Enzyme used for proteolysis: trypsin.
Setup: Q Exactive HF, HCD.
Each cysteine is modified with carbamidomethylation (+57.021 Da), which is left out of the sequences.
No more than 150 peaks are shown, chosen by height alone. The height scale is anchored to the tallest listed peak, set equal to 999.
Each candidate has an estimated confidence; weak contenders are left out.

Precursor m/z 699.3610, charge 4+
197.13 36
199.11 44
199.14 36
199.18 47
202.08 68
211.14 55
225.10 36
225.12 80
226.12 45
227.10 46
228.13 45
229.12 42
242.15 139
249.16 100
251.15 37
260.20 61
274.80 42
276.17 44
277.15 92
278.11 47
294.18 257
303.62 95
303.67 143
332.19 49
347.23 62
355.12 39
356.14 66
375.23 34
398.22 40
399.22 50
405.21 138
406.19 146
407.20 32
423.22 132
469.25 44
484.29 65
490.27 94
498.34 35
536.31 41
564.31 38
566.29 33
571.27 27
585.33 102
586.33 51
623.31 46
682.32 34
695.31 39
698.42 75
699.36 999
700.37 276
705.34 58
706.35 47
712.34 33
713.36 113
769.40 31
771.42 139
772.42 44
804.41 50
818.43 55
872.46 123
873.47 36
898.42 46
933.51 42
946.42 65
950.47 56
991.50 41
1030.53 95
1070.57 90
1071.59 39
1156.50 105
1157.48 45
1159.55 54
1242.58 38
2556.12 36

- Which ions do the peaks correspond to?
  260.20: y2+, 347.23: y3+, 484.29: y4+, 585.33: y5+, 771.42: y6+, 872.46: y7+, 1030.53: y9+, 564.31: b5+, 933.51: b8+, 1070.57: b9+, 713.36: b12++, 818.43: b14++, 356.14: PEE internal, 586.33: y5+ 13C, 772.42: y6+ 13C, 873.47: y7+ 13C, 1071.59: b9+ 13C

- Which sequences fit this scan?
  LALEHIQQHPEEPLEGTTWTHSLK
How sure: very strong, 99%

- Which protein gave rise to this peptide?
  Lysosomal enzyme trafficking factor (LYSET, Q8N6I4, Homo sapiens), residues 69 to 92.

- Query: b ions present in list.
  b5, b8, b9, b12 and b14.

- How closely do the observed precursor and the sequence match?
  m/z (calc) = 699.3594; error = +2.3 ppm.